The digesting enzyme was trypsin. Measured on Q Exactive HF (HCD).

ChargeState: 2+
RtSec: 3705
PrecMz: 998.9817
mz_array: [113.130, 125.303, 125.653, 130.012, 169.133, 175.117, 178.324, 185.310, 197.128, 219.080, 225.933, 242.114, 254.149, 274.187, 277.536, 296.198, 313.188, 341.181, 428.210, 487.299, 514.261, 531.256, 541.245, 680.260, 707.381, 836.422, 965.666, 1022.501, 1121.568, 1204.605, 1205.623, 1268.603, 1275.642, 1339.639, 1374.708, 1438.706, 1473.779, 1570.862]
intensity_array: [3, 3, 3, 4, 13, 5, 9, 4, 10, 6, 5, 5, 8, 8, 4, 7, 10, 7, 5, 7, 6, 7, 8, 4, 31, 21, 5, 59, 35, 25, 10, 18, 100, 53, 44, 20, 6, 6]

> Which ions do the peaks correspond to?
{"175.117": "y1", "274.187": "y2", "487.299": "y4", "707.381": "y6", "836.422": "y7", "1022.501": "y8", "1121.568": "y9", "1268.603": "y10", "1339.639": "y11", "1438.706": "y12", "219.080": "b2", "1204.605": "y10-CH4SO", "1275.642": "y11-CH4SO", "1374.708": "y12-CH4SO", "1473.779": "y13-CH4SO", "541.245": "b6-H2O", "169.133": "int PV-CO", "197.128": "int PV", "242.114": "int SGP", "254.149": "int GPV", "296.198": "int PVV", "313.188": "int NVV", "341.181": "int SGPV"}

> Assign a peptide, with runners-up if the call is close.
MSSGPVVAM[Oxidation]VWEGYNVVR (prob. 0.99)

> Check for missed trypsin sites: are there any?
There are none.